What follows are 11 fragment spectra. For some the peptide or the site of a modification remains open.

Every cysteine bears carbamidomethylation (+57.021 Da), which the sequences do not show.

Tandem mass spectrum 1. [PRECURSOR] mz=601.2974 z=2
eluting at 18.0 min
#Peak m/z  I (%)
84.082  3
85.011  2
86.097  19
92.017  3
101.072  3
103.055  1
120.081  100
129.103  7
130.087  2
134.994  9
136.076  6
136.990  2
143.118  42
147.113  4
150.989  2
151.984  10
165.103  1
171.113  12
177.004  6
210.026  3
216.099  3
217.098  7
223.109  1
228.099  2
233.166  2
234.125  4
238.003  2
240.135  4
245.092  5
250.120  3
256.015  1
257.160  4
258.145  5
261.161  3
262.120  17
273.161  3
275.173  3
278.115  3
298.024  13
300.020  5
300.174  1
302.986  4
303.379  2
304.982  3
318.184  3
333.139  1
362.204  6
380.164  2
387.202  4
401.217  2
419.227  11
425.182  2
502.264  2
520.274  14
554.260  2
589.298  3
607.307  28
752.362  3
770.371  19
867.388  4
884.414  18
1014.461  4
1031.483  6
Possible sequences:
- GLFNYSTGSQK [high]
Intensity explained: 79%
Bond coverage: 9 of 10
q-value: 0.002
Marked peaks: Imm-F at 120.08, a2 at 143.12, y6 at 607.31, Imm-L/I at 86.10, y7 at 770.37, y8 at 884.41, FN internal at 262.12, y5 at 520.27, b2 at 171.11, y4 at 419.23, y1-H2O at 129.10, Imm-Y at 136.08, y9 at 1031.48, y3 at 362.20, y2-NH3 at 258.15, y1 at 147.11, y8-NH3 at 867.39, FN-CO internal at 234.13, y2-H2O at 257.16, y9-NH3 at 1014.46, NY internal at 278.12, y2 at 275.17, Imm-Q at 101.07, Imm-K-NH3 at 84.08, y6-H2O at 589.30, NY-CO internal at 250.12, b3 at 318.18, LF internal at 261.16, y7-H2O at 752.36, SQ internal at 216.10, LF-CO internal at 233.17, y1-NH3 at 130.09, FNY internal at 425.18, y4-H2O at 401.22, y5-H2O at 502.26, b3-H2O at 300.17, STGS internal at 333.14

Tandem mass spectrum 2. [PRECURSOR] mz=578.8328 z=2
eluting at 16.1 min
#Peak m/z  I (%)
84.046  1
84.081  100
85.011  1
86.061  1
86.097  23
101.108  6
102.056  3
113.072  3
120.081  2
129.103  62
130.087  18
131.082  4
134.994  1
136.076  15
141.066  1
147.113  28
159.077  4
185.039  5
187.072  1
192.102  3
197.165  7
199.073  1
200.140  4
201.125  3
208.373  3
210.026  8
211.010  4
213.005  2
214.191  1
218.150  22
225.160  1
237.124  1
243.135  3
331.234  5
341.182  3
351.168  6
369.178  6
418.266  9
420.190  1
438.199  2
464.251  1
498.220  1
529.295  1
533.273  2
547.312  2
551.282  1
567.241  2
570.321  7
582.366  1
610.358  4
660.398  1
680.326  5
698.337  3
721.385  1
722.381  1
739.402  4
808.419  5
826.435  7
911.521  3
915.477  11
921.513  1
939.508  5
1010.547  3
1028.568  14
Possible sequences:
- KLD[-18.0106]GTLESLAK [low]
- KLDGT[-18.0106]LESLAK [very low]
The fragments leave the site open.
Marked peaks (first sequence): Imm-K-NH3 at 84.08, y1-H2O at 129.10, y1 at 147.11, Imm-L/I at 86.10, y2 at 218.15, y1-NH3 at 130.09, y10 at 1028.57, y9 at 915.48, y4 at 418.27, b8 at 826.44, p-NH3²⁺ at 570.32, a1 at 101.11, LD[-18.0106]GT internal at 369.18, b9 at 939.51, b8-H2O at 808.42, y3 at 331.23, b6 at 610.36, y2-H2O at 200.14, b7 at 739.40, GT-CO internal at 131.08, GT internal at 159.08, b10 at 1010.55, Imm-E at 102.06, a9 at 911.52, y2-NH3 at 201.13, LE internal at 243.14, y5 at 547.31, a6 at 582.37, b9-H2O at 921.51, y6 at 660.40, b7-NH3 at 722.38, a2 at 214.19, GT-H2O internal at 141.07, y5-H2O at 529.30, b7-H2O at 721.39, b2-NH3 at 225.16, Imm-E-H2O at 84.05

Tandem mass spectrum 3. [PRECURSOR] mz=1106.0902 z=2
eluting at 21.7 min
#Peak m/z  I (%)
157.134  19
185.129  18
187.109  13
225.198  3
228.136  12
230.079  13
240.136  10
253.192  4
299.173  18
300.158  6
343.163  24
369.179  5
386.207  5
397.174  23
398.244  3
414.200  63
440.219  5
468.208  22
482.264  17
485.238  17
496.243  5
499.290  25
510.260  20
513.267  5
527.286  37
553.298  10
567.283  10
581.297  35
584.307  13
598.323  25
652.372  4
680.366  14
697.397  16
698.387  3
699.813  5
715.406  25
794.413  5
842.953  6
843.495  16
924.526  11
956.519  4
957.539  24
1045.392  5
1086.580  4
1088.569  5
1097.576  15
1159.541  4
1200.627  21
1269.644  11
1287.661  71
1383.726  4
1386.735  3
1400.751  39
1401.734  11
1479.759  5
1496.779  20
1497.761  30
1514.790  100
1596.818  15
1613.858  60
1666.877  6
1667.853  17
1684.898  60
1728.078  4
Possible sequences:
- AIDNLAVNLSNENKKSEIE[-18.0106]K [medium]
Marked peaks: y13 at 1514.79, y11 at 1287.66, b4 at 414.20, y14 at 1613.86, y15 at 1684.90, y12 at 1400.75, b5 at 527.29, b6-NH3 at 581.30, y13-NH3 at 1497.76, y6 at 715.41, a5 at 499.29, b6 at 598.32, IDN internal at 343.16, y8 at 957.54, b4-NH3 at 397.17, y10 at 1200.63, b14 at 1496.78, b5-NH3 at 510.26, a2 at 157.13, b2 at 185.13, NLA internal at 299.17, y4-H2O at 482.26, y15-NH3 at 1667.85, y7 at 843.50, b7 at 697.40, p-NH3²⁺ at 1097.58, y14-NH3 at 1596.82, b7-NH3 at 680.37, DN internal at 230.08, NL internal at 228.14, b9 at 924.53, y11-H2O at 1269.64, y2-H2O at 240.14, b3 at 300.16, y15-H2O at 1666.88, y15²⁺ at 842.95, a4 at 386.21, b14-NH3 at 1479.76, b8-NH3 at 794.41, y12-NH3 at 1383.73, y9 at 1086.58, y17²⁺ at 956.52, NLAV internal at 398.24

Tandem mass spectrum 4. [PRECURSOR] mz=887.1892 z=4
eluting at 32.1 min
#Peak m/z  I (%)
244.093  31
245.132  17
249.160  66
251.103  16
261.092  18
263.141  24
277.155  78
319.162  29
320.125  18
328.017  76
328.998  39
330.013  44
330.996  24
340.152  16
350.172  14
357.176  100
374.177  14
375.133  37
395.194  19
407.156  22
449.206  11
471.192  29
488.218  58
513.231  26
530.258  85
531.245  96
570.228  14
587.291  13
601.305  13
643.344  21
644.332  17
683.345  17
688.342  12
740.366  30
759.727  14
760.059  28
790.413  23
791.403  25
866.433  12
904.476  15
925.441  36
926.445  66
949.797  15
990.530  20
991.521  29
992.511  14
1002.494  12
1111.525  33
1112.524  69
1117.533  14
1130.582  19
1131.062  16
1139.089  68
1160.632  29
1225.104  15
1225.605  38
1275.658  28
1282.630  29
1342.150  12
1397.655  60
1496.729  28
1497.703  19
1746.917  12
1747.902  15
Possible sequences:
- LNEMIVYSFGDPSNNFKEGKN[+0.9840]GLSIFLPNGDK [medium]
Marked peaks: b3 at 357.18, y5 at 530.26, y21²⁺ at 1139.09, b4 at 488.22, y23²⁺ 13C at 1225.61, NEM internal at 375.13, y11 at 1160.63, b4-NH3 at 471.19, y3 at 319.16, y21³⁺ 13C at 760.06, y12 at 1275.66, y5-NH3 at 513.23, y7 at 790.41, SFGD internal at 407.16, y6 at 643.34, y9 at 990.53, y21-NH3²⁺ at 1130.58, FGD internal at 320.13, b6-NH3 at 683.35, b3-NH3 at 340.15, y23²⁺ at 1225.10, VYS internal at 350.17, y21³⁺ at 759.73, EMI internal at 374.18, b5 at 601.31, y25²⁺ at 1342.15, PSNNFK internal at 688.34

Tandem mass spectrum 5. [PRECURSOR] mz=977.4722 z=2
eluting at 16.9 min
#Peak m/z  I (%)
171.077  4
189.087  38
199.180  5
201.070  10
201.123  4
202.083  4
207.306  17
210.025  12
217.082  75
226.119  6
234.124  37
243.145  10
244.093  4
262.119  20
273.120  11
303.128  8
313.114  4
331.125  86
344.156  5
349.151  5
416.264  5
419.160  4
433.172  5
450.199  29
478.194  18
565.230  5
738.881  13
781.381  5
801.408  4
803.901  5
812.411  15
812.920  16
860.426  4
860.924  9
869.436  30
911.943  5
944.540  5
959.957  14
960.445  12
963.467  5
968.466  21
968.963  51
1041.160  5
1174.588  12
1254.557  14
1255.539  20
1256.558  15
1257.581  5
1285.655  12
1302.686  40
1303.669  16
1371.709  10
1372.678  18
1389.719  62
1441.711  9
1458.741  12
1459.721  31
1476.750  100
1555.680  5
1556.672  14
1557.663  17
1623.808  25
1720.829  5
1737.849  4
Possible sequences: no peptide assigned

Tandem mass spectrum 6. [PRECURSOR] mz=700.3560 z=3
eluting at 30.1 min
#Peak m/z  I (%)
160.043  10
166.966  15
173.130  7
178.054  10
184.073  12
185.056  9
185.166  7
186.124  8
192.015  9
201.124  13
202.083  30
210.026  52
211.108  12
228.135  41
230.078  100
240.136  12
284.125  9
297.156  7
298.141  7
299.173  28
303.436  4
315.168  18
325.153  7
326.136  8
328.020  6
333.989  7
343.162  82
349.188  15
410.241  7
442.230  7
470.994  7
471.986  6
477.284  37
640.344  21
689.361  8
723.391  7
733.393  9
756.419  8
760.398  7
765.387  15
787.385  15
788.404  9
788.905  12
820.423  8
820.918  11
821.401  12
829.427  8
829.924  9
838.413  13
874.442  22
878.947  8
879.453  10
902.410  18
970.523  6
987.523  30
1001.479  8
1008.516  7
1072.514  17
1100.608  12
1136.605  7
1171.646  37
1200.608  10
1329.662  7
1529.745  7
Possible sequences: unidentified

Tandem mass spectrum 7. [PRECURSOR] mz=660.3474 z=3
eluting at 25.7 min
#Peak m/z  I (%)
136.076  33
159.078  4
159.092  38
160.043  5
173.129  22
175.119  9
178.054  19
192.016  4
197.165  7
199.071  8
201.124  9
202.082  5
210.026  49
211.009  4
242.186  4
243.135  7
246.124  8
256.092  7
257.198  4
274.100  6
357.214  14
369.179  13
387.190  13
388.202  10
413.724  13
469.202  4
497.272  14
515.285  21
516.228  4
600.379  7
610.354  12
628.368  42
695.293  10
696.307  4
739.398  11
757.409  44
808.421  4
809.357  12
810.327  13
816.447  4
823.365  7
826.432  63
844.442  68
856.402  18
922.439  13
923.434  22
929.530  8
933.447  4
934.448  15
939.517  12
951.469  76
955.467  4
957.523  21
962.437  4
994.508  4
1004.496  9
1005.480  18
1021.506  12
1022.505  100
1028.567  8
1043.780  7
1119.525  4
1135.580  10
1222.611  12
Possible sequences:
- KLDGTLESLAKNSWS[-18.0106]GYK [low]
- KLDGTLESLAKNS[-18.0106]WSGYK [low]
The fragments leave the site open.
Marked peaks (first sequence): y9 at 1022.51, y8 at 951.47, b8 at 844.44, b8-H2O at 826.43, b7 at 757.41, b6 at 628.37, Imm-W at 159.09, Imm-Y at 136.08, SL-CO internal at 173.13, b5 at 515.29, b9 at 957.52, y9-NH3 at 1005.48, y8-NH3 at 934.45, b3 at 357.21, b5-H2O at 497.27, LDGT internal at 387.19, b8-H2O²⁺ at 413.72, b9-H2O at 939.52, y11 at 1222.61, b6-H2O at 610.35, b7-H2O at 739.40, y10 at 1135.58, SL internal at 201.12, y9-H2O at 1004.50, a9 at 929.53, b10 at 1028.57, LE internal at 243.14, y7 at 823.37, NS internal at 202.08, a8 at 816.45, y8-H2O at 933.45, GT internal at 159.08, b2 at 242.19

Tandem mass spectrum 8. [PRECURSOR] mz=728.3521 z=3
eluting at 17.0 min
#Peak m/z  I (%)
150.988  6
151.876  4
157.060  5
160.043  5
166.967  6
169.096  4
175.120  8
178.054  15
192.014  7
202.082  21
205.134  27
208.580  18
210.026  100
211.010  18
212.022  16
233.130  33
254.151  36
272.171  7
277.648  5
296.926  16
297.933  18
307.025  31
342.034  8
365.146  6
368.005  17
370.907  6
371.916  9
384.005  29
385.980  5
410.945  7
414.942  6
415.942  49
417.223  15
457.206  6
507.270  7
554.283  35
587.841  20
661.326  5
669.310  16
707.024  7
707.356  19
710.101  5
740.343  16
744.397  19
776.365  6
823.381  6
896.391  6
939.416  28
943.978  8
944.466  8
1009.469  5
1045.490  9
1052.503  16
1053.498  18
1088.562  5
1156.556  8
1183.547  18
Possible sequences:
- SNYEADKYVLIM[+15.9949]AN[+0.9840]HGGGAR [medium]
Marked peaks: y6 at 554.28, b2 at 202.08, b10 at 1183.55, y8 at 740.34, y7 at 669.31, y5 at 417.22, y1 at 175.12, b3 at 365.15, y9-CH4SO at 823.38, y6²⁺ at 277.65, y18³⁺ at 661.33

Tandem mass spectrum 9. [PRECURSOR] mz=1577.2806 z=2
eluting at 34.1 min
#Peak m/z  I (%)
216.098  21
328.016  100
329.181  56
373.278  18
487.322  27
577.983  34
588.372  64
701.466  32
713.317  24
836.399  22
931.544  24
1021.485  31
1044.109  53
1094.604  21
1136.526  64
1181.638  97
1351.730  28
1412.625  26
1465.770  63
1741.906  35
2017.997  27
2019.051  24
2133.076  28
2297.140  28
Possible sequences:
- IANTNSEKYDFEYLNGLSYTELTNLIK [fairly high]
Intensity explained: 70%
Bond coverage: 12 of 26
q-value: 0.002
Marked peaks: y10 at 1181.64, y5 at 588.37, b10 at 1136.53, y13 at 1465.77, LTN internal at 329.18, y15 at 1741.91, y6 at 701.47, b9 at 1021.49, y12 at 1351.73, y18 at 2133.08, y4 at 487.32, b12 at 1412.63, y8 at 931.54, b7-NH3 at 713.32, y9 at 1094.60, NT internal at 216.10, y3 at 373.28

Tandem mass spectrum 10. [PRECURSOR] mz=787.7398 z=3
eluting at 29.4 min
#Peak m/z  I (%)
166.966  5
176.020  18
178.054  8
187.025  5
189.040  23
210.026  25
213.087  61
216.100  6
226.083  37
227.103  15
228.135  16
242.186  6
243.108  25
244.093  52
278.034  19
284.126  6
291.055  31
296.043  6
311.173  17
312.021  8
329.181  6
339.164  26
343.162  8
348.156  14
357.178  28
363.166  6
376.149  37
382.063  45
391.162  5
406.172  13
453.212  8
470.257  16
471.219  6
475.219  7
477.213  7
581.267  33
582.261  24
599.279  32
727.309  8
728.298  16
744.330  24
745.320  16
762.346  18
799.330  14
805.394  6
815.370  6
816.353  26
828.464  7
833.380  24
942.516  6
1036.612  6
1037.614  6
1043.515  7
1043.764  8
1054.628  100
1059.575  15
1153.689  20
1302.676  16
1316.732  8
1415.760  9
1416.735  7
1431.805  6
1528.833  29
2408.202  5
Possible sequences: unassigned

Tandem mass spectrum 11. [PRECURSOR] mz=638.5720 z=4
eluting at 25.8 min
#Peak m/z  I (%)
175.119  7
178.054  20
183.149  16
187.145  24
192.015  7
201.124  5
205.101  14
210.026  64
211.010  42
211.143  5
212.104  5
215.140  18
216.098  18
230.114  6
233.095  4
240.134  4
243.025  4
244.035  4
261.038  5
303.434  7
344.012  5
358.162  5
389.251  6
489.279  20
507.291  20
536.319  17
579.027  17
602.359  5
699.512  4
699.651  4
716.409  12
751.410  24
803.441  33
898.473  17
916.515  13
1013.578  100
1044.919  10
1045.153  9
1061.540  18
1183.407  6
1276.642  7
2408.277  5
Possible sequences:
- AASLTN[+0.9840]TSVTAEKSQYFNTFTLR [medium]
Marked peaks: y6 at 751.41, y8 at 1061.54, y4 at 536.32, y7 at 898.47, y1 at 175.12, y10 at 1276.64, b3 at 230.11, y3 at 389.25, b3-H2O at 212.10

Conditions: The proteins underwent trypsin digestion. Setup: Q Exactive HF, HCD.